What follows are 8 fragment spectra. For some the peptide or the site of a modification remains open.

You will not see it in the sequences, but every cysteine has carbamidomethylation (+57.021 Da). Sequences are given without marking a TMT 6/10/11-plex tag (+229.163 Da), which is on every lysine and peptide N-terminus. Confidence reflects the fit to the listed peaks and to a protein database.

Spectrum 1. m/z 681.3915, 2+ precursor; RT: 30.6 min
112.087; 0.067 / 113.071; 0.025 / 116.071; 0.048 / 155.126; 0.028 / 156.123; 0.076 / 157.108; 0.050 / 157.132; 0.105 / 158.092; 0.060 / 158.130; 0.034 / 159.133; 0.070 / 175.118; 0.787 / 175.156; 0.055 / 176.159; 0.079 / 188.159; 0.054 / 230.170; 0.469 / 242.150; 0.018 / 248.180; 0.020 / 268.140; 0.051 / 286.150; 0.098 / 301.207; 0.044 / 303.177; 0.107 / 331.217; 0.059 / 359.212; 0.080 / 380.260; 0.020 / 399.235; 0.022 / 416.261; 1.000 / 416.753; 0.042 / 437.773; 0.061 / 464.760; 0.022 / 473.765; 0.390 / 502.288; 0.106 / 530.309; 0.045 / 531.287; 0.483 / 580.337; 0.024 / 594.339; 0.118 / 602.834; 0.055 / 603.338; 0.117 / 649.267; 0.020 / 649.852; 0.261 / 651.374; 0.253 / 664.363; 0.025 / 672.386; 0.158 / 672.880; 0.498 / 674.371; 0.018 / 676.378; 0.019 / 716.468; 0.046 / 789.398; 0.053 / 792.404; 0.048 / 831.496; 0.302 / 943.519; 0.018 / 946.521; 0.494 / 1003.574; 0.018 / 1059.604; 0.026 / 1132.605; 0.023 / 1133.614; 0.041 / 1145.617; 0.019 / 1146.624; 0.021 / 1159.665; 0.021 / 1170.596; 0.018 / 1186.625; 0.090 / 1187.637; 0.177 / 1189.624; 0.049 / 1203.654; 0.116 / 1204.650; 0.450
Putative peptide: EKDDIQR
Probability: 0.99
Calculated mass: 1360.7716 Da; Error: -2.3 ppm
Annotated peaks: 175.12 [y1], 303.18 [y2], 416.26 [y3], 531.29 [y4], 1003.57 [y6], 502.29 [y6(2+)], 359.21 [b1], 716.47 [b2], 831.50 [b3], 946.52 [b4], 473.77 [b4(2+)], 1059.60 [b5], 530.31 [b5(2+)], 594.34 [b6(2+)], 157.11 [y1-H2O], 158.09 [y1-NH3], 286.15 [y2-NH3], 399.24 [y3-NH3], 464.76 [b4-H2O(2+)], 331.22 [a1], 672.39 [parent-H2O(2+)], 672.88 [parent-NH3(2+)], 242.15 [internal IQ], 112.09 [imm. R-NH3], 230.17 [tag ion]

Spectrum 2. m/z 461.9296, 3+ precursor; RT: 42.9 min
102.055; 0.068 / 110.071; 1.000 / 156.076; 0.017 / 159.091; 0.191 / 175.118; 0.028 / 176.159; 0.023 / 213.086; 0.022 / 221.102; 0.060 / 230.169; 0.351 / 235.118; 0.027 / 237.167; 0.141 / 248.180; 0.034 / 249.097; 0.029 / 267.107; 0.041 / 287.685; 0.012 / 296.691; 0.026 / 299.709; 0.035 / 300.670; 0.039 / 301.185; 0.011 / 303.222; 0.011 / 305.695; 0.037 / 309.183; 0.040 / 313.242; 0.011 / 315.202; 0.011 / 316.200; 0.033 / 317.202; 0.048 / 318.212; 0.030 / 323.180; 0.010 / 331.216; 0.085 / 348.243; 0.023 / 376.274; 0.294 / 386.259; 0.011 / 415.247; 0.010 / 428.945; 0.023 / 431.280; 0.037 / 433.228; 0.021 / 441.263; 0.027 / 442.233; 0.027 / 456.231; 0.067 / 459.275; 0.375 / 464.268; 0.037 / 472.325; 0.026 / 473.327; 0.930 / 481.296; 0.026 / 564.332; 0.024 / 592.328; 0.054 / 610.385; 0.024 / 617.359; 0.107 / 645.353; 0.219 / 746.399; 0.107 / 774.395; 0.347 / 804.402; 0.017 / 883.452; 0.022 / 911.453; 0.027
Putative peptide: TQWEHPK
Probability: 0.99
Calculated mass: 1382.7712 Da; Error: -3.1 ppm
Annotated peaks: 376.27 [y1], 473.33 [y2], 237.17 [y2(2+)], 610.39 [y3], 305.70 [y3(2+)], 331.22 [b1], 459.28 [b2], 645.35 [b3], 774.40 [b4], 911.45 [b5], 456.23 [b5(2+)], 441.26 [b2-H2O], 303.22 [a1], 431.28 [a2], 617.36 [a3], 746.40 [a4], 235.12 [internal HP], 249.10 [internal EH-H2O], 267.11 [internal EH], 102.06 [imm. E], 110.07 [imm. H], 159.09 [imm. W], 230.17 [tag ion]

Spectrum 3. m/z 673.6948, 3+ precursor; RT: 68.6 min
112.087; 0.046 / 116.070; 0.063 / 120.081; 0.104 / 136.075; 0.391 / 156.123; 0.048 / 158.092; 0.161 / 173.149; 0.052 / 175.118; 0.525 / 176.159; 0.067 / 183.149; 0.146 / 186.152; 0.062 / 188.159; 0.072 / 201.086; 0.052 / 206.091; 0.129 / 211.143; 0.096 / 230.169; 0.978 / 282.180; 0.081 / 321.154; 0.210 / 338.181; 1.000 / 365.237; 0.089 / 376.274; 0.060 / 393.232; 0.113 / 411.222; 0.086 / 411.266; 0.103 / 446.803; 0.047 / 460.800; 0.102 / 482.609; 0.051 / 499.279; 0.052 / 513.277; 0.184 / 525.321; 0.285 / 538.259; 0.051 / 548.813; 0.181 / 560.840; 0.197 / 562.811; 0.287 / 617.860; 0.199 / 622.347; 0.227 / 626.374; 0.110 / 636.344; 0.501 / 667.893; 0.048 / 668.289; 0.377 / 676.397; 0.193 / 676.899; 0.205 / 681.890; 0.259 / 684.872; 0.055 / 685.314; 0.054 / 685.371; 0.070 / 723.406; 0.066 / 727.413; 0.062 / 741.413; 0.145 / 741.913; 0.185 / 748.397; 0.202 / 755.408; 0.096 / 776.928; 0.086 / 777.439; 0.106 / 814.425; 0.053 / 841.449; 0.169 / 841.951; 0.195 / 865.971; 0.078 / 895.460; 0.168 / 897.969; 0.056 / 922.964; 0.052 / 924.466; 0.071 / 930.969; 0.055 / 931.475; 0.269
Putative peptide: YCDKVFPLAEYR
Probability: 0.99
Calculated mass: 2018.0701 Da; Error: -3.7 ppm
Annotated peaks: 175.12 [y1], 338.18 [y2], 538.26 [y4], 748.40 [y6], 895.46 [y7], 676.40 [y9(2+)], 393.23 [b1], 668.29 [b3], 513.28 [b4(2+)], 562.81 [b5(2+)], 636.34 [b6(2+)], 684.87 [b7(2+)], 741.41 [b8(2+)], 776.93 [b9(2+)], 841.45 [b10(2+)], 158.09 [y1-NH3], 321.15 [y2-NH3], 365.24 [a1], 183.15 [internal PL-CO], 201.09 [internal AE], 211.14 [internal PL], 282.18 [internal PLA], 411.22 [internal PLAE], 112.09 [imm. R-NH3], 120.08 [imm. F], 136.08 [imm. Y], 230.17 [tag ion], 676.90 [y9(2+) 13C], 685.37 [b7(2+) 13C], 741.91 [b8(2+) 13C], 841.95 [b10(2+) 13C]

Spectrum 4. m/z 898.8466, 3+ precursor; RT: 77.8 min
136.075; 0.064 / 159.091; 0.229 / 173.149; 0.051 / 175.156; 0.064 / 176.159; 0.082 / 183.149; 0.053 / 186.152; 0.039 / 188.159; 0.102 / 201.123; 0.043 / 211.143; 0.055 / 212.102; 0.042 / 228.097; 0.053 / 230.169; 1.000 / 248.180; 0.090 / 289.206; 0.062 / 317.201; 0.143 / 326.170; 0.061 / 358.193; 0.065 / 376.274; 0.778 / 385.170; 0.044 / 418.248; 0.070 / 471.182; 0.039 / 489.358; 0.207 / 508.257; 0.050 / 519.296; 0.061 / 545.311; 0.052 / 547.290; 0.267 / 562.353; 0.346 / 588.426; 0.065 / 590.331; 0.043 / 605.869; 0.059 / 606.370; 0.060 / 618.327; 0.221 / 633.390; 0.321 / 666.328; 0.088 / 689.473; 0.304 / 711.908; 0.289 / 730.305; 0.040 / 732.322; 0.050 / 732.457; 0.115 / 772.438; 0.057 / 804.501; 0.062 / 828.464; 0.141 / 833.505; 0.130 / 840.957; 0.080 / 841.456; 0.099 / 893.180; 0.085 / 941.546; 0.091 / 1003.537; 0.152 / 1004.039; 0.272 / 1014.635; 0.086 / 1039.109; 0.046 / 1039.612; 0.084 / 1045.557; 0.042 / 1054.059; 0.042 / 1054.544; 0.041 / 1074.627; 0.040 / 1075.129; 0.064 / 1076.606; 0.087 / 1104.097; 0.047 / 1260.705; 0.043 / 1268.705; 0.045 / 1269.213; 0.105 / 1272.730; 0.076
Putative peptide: STEAPLIIRPDSGNPLDTVLK
Probability: 0.99
Calculated mass: 2693.5369 Da; Error: -7.0 ppm
Annotated peaks: 376.27 [y1], 489.36 [y2], 588.43 [y3], 689.47 [y4], 804.50 [y5], 1014.64 [y7], 1272.73 [y10], 1039.11 [y17(2+)], 1074.63 [y18(2+)], 317.20 [b1], 418.25 [b2], 547.29 [b3], 618.33 [b4], 828.46 [b6], 941.55 [b7], 605.87 [b9(2+)], 711.91 [b11(2+)], 840.96 [b14(2+)], 1003.54 [b17(2+)], 1054.06 [b18(2+)], 1045.56 [b18-NH3(2+)], 289.21 [a1], 519.30 [a3], 590.33 [a4], 893.18 [parent-NH3(3+)], 183.15 [internal PL-CO], 201.12 [internal TV], 211.14 [internal PL], 212.10 [internal NP], 326.17 [internal PLD], 471.18 [internal PDSGN], 230.17 [tag ion], 606.37 [b9(2+) 13C], 841.46 [b14(2+) 13C], 1004.04 [b17(2+) 13C], 1039.61 [y17(2+) 13C], 1075.13 [y18(2+) 13C]

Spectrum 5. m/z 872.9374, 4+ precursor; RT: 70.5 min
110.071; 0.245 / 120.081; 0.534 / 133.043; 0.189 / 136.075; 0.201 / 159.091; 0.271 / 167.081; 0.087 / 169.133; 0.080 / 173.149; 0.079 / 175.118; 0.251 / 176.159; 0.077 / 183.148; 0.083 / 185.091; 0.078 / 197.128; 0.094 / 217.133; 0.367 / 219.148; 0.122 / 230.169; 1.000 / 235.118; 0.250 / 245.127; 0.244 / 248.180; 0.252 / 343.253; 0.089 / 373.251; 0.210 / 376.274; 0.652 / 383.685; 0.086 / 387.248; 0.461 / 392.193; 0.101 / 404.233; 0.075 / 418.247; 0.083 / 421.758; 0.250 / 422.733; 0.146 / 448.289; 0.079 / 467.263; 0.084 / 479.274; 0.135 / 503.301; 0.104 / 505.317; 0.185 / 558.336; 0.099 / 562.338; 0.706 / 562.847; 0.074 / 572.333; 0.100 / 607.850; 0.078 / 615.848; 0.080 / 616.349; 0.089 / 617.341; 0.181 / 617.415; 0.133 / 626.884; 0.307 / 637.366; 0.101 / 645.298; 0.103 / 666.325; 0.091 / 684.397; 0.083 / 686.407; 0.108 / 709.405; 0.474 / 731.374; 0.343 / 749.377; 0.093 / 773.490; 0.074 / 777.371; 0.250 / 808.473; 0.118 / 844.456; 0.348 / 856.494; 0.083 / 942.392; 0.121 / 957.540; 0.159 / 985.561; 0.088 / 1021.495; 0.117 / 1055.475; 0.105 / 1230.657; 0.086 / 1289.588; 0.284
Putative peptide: SSVNCPFSSQDM(+15.99)KYPSPFFVFGEK
Probability: 0.90
Calculated mass: 3487.7401 Da; Error: -5.6 ppm
Annotated peaks: 376.27 [y1], 505.32 [y2], 562.34 [y3], 709.41 [y4], 808.47 [y5], 404.23 [b2], 503.30 [b3], 617.34 [b4], 777.37 [b5], 1021.50 [b7], 749.38 [a5], 392.19 [internal PFF], 120.08 [imm. F], 133.04 [imm. C(cam)], 136.08 [imm. Y], 230.17 [tag ion]

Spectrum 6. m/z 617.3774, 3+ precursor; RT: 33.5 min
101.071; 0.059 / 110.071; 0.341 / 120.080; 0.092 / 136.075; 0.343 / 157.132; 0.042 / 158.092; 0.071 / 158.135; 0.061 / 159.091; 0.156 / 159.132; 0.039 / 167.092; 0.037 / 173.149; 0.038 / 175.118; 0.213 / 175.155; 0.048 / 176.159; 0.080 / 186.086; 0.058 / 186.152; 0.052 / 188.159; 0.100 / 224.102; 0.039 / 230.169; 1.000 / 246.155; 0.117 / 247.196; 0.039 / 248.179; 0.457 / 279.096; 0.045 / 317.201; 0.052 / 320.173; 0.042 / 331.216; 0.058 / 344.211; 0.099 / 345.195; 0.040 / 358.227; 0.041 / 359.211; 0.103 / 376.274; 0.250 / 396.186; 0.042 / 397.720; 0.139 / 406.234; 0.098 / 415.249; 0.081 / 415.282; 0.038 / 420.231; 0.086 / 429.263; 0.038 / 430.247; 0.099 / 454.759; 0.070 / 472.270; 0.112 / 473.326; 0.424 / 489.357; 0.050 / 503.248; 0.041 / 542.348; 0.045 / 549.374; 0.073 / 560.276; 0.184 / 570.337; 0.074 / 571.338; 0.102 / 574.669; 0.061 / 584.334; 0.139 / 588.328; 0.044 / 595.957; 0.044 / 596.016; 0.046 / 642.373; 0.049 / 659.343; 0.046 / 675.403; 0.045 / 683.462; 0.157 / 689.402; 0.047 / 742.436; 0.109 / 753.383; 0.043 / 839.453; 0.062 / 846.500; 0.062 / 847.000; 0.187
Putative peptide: EAWHGKPLPK
Probability: 0.99
Calculated mass: 1849.1183 Da; Error: -4.3 ppm
Annotated peaks: 376.27 [y1], 473.33 [y2], 683.46 [y4], 549.37 [y6(2+)], 359.21 [b1], 430.25 [b2], 753.38 [b4], 584.33 [b6(2+)], 689.40 [b8(2+)], 331.22 [a1], 588.33 [a3], 110.07 [imm. H], 159.09 [imm. W], 230.17 [tag ion]

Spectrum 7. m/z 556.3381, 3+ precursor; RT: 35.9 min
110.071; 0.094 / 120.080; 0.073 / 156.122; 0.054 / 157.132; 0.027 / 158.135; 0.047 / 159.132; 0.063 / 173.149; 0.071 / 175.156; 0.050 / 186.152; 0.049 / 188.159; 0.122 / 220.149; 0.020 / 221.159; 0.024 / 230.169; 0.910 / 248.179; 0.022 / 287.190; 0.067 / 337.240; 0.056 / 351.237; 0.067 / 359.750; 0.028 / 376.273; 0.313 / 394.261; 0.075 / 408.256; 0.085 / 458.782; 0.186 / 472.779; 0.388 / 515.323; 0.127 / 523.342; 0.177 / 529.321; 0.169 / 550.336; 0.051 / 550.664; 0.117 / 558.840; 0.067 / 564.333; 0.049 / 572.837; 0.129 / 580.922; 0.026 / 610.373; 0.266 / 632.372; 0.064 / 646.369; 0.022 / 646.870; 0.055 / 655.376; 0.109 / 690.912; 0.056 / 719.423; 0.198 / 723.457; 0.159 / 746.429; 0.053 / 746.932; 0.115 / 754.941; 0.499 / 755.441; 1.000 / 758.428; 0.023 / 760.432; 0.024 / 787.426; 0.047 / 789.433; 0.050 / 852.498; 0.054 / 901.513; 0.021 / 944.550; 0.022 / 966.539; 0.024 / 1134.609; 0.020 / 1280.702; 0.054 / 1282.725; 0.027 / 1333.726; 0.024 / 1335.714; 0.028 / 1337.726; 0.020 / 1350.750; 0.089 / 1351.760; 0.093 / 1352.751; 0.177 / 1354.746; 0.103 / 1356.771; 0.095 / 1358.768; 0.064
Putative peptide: GGKNELSFK
Probability: 0.99
Calculated mass: 1666.0022 Da; Error: -5.9 ppm
Annotated peaks: 376.27 [y1], 523.34 [y2], 610.37 [y3], 723.46 [y4], 852.50 [y5], 966.54 [y6], 690.91 [y8(2+)], 287.19 [b1], 351.24 [b3(2+)], 408.26 [b4(2+)], 944.55 [b5], 472.78 [b5(2+)], 529.32 [b6(2+)], 572.84 [b7(2+)], 646.37 [b8(2+)], 550.34 [parent-H2O(3+)], 550.66 [parent-NH3(3+)], 120.08 [imm. F], 230.17 [tag ion]

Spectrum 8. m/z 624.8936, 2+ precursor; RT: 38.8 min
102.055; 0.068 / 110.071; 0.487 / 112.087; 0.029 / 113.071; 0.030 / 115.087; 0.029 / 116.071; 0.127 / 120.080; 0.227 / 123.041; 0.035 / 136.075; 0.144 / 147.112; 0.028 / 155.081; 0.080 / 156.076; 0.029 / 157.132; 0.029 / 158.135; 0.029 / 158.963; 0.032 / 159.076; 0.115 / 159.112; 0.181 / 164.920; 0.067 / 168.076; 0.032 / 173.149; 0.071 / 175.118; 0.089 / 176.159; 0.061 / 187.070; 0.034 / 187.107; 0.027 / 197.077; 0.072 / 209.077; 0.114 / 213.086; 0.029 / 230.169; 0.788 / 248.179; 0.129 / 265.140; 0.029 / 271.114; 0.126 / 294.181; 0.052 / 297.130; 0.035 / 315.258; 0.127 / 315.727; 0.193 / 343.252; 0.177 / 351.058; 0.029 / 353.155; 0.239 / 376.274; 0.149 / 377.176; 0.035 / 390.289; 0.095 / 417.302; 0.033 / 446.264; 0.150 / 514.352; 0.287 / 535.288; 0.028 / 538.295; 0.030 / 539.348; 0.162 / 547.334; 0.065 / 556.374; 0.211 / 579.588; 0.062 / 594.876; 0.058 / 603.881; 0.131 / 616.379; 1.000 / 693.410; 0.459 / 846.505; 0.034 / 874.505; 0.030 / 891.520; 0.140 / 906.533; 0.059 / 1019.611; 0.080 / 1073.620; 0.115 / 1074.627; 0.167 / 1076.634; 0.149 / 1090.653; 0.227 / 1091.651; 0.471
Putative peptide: IGRPGYK
Probability: 0.80
Annotated peaks: 376.27 [y1], 693.41 [y4], 906.53 [y6], 343.25 [b1], 556.37 [b3], 315.26 [a1], 616.38 [parent-NH3(2+)], 112.09 [imm. R-NH3], 136.08 [imm. Y], 230.17 [tag ion]

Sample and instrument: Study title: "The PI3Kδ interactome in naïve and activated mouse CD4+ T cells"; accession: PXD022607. Organism: Mus musculus. Recorded for this sample: material: CD4+ T cell blasts; extract: streptavidin affinity purification; mixed: p110δ-AviTag vs control pull-down, unstimulated vs TCR-stimulated. The peptides result from digestion with trypsin. Note that the data were acquired on Q Exactive Plus with HCD fragmentation.